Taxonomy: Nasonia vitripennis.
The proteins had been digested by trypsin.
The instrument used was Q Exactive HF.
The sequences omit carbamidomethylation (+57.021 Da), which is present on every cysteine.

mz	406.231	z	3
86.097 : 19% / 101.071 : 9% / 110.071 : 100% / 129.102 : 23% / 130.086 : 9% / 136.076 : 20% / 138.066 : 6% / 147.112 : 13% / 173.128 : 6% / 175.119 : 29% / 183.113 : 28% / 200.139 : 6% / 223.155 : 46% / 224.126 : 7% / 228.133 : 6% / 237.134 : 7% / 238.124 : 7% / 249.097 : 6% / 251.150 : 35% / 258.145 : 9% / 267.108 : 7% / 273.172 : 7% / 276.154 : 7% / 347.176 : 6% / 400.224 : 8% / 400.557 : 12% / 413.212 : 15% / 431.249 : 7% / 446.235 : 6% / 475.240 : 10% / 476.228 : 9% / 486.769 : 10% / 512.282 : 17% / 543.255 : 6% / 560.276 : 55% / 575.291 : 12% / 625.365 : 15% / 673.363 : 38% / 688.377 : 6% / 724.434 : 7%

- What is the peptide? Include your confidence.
  QVQHVIVHEK
Posterior probability: 99%
Other contenders: none close

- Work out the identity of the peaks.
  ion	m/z
imm L/I	86.097
a1	101.071
imm H	110.071
y1-H2O	129.102
y1-NH3	130.086
y1	147.112
a2	200.139
b2	228.133
internal HV	237.134
b4-H2O++	238.124
internal HE-H2O	249.097
y2-H2O	258.145
internal HE	267.108
y2	276.154
p-H2O+++	400.224
p-NH3+++	400.557
y3	413.212
y7++	431.249
b4-H2O	475.240
b4-NH3	476.228
y8-NH3++	486.769
y4	512.282
b5-NH3	575.291
y5	625.365
b6-NH3	688.377
y6	724.434

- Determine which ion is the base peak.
  Ion imm H is the peak at m/z 110.071: the immonium ion of histidine.